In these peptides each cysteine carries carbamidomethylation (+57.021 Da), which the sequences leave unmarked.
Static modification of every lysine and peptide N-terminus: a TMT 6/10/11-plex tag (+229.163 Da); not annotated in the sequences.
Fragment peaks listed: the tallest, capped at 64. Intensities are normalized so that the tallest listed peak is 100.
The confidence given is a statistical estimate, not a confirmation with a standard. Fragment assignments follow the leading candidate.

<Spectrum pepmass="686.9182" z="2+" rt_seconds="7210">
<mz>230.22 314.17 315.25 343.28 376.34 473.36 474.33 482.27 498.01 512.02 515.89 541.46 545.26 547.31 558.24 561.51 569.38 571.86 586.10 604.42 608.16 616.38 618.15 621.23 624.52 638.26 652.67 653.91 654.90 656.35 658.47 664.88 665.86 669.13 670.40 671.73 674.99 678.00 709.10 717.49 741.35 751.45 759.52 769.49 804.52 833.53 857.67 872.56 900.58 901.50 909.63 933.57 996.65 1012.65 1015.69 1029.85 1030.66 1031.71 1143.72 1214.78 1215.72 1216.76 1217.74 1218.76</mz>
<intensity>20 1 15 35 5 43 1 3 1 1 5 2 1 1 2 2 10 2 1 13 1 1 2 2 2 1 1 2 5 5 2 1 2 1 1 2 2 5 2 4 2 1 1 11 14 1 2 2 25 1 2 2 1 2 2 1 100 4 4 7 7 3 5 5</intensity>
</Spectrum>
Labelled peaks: [(376.34, "y1 +K"), (473.36, "y2 +P"), (604.42, "y3 +M"), (717.49, "y4 +L"), (804.52, "y5 +S"), (933.57, "y6 +E"), (1030.66, "y7 +P"), (515.89, "y7²⁺"), (343.28, "b1 +L"), (569.38, "b3 +PE"), (656.35, "b4 +S"), (769.49, "b5 +L"), (900.58, "b6 +M"), (315.25, "a1"), (872.56, "a6"), (678.00, "parent-H2O²⁺"), (474.33, "y2+i"), (901.50, "b6+i"), (1031.71, "y7+i")]
Suggested sequence: LPESLMPK
ID confidence: very high
Elemental formula: C57[13C]8H111N11[15N]2O16S
Theoretical neutral mass: 1371.8202 Da
Mass error: +1.2 ppm
Matched intensity: 73%
Cleavages seen: 7 of 7
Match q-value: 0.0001
From protein: RalBP1-associated Eps domain-containing protein 1 (REPS1, Q96D71)
Location: 363-370
Precursor neutral mass: 1371.822 Da
Order not shown by the fragments: none

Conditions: Species sampled: Homo sapiens. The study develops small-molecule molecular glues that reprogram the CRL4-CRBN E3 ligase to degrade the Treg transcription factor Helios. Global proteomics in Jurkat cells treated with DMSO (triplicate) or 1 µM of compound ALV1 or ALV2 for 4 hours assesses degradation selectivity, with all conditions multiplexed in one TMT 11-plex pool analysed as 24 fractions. Experimental condition: run type: fraction series; strain: Jurkat; material: cells; health: T-cell acute lymphoblastic leukemia cell line; time: 4 hours; tmt channels: vehicle (DMSO) x3, ALV1 1 µM, ALV2 1 µM; fraction: 8. Digestion: trypsin. Instrument used: Orbitrap Fusion Lumos. Fragmentation used: CID. MS2 resolution: low (0.5 m/z tolerance).